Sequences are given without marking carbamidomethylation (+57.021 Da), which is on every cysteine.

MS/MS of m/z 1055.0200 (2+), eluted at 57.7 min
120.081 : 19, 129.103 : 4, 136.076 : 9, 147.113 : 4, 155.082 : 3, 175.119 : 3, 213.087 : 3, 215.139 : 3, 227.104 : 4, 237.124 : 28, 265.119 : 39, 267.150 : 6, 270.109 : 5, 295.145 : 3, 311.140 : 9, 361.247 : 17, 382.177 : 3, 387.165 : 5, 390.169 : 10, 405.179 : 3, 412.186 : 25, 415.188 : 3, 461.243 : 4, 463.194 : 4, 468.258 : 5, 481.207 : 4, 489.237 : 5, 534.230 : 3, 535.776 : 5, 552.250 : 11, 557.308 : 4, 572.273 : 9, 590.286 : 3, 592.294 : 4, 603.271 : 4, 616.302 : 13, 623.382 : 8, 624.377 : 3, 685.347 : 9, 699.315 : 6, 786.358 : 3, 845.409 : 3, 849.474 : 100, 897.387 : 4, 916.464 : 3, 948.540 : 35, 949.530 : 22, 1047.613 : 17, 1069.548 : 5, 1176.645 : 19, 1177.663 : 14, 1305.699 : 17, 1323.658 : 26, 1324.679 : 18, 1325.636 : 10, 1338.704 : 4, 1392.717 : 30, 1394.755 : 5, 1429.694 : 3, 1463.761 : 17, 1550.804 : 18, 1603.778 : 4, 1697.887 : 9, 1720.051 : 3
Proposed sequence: TYFFSASEEVVPEYVTLK (prob. 0.90)
PTMs: none; Explained intensity: 67%; From protein: Protein disulfide-isomerase TMX3 (TMX3, Q96JJ7); Location: 178-195; Neutral mass: 2108.025 Da; Order taken from the database: T1-Y2, P12-E13, Y14-V15, T16-L17
Marked peaks: 849.474 -> y7 | 265.119 -> b2 | 948.540 -> y8 | 1392.717 -> y12 | 237.124 -> a2 | 412.186 -> b3 | 1176.645 -> y10 | 120.081 -> Imm-F | 1550.804 -> y14 | 1047.613 -> y9 | 361.247 -> y3 | 1305.699 -> y11 | 1463.761 -> y13 | 390.169 -> int PEY | 136.076 -> Imm-Y | 311.140 -> int YF | 1697.887 -> y15 | 623.382 -> y5 | 267.150 -> int FF-CO | 699.315 -> b6-H2O | 489.237 -> int VPEY | 227.104 -> int PE | 147.113 -> y1 | 129.103 -> y1-H2O | 215.139 -> int TL | 786.358 -> b7-H2O | 382.177 -> int FFS | 590.286 -> int PEYVT | 295.145 -> int FF

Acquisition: Taxon: Homo sapiens. The peptide ions were fragmented by HCD.